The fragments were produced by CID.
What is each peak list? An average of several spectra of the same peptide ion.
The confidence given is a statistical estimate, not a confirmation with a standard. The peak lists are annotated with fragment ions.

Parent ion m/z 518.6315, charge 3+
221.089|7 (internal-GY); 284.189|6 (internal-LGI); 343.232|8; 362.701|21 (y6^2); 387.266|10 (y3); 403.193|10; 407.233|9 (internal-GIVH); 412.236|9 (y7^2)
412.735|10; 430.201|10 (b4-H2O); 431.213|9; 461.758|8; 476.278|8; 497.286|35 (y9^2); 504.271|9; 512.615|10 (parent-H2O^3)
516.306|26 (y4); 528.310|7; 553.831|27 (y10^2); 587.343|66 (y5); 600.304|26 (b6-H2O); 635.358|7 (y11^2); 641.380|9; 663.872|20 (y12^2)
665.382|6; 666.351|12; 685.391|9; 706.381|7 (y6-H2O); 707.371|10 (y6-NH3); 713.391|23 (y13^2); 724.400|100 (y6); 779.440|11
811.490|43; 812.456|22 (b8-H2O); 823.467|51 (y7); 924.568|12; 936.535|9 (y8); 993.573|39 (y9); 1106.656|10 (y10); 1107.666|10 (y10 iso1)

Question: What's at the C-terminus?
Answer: Arginine, symbol R.

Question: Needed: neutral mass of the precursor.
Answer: 1552.873 Da, which is the difference m/z − 1.00728 multiplied by 3.

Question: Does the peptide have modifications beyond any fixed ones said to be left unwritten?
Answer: None.

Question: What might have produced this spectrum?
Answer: QVGYLGIVHAEVLR
Reliability: firm, 99%

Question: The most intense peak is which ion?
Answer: You are looking at y6 at m/z 724.400, which corresponds to the last 6 residues (HAEVLR), charge 1+.

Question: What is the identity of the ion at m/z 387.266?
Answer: Identity of m/z 387.266: y3 - the last 3 residues (VLR), charge 1+.